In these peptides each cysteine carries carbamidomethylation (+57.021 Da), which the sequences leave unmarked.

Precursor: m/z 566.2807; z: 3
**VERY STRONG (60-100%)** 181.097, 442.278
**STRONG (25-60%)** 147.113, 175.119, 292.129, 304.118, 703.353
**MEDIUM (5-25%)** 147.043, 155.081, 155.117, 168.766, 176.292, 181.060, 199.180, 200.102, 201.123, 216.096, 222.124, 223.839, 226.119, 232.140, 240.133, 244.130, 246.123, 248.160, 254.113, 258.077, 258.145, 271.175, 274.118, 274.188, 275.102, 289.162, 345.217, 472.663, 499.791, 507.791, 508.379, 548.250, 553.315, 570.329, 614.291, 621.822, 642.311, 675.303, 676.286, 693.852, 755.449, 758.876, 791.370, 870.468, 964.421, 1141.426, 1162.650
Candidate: YQYEDKDGKQPLGR
P(correct): 99%
Mods: none
Theoretical neutral mass: 1695.8216 Da
Precursor mass error: -0.8 ppm
Precursor neutral mass: 1695.820 Da
Order not fixed by the main ion series: Y1-Q2, E4-D5, G8-K9, P11-L12
Peak assignments: {"y1": 175.119, "QP internal": 226.119, "y2": 232.140, "DK internal": 244.130, "b2-H2O": 274.118, "b2-NH3": 275.102, "b2": 292.129, "y4": 442.278, "y9(2+)": 499.791, "y5-NH3": 553.315, "y5": 570.329, "y11(2+)": 621.822, "y12(2+)": 703.353, "y7": 755.449, "y13-NH3(2+)": 758.876, "y8": 870.468}

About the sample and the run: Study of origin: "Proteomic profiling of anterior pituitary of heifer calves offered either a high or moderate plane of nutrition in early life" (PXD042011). The sample under study is from Bos taurus. Conditions of this sample: material: anterior pituitary; time: 21 weeks of age. The proteins were cleaved with trypsin. Fragment spectra were generated by HCD and measured on Q Exactive HF.